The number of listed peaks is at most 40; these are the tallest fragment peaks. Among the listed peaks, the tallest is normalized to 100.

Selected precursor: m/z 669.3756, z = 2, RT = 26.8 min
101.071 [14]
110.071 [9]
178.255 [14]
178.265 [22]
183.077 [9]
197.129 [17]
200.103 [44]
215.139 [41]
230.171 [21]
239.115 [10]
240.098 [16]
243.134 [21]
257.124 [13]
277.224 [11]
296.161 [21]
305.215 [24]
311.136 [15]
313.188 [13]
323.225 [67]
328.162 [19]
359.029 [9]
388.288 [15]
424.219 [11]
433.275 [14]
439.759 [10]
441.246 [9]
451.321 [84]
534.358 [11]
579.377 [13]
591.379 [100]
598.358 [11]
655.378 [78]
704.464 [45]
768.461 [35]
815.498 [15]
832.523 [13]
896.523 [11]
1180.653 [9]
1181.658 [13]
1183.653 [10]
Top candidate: EIAQQLGM[+15.9949]K[+304.2071] (high)
PTMs: oxidation on M8 and a TMTpro tag on K9
Elemental formula: C51[13C]7H101N13[15N]2O18S
Monoisotopic mass: 1336.7345 Da
Precursor error: +1.6 ppm
Share of listed intensity explained: 60%
Backbone bonds with an ion: 6 of 8
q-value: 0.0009
From protein: NADH dehydrogenase [ubiquinone] 1 alpha subcomplex subunit 10, mitochondrial (Ndufa10, Q99LC3)
Protein's organism: Mus musculus
Assignments:
ion	m/z
y1	451.321
y2	598.358
y3	655.378
y4	768.461
y5	896.523
b2	243.134
y2-CH4SO	534.358
y3-CH4SO	591.379
y4-CH4SO	704.464
y5-CH4SO	832.523
b3-H2O	296.161
b4-H2O	424.219
a2	215.139
IAQ internal	313.188
AQQ internal	328.162
IAQQ internal	441.246
imm. Q	101.071
intact tag	305.215

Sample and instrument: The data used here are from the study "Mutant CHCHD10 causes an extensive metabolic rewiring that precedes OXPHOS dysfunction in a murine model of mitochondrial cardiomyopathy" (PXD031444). Material from Mus musculus was analysed. Sample details: material: heart. The peptides come from proteins digested with trypsin. Tandem mass spectra were obtained on Orbitrap Fusion Lumos by means of HCD fragmentation.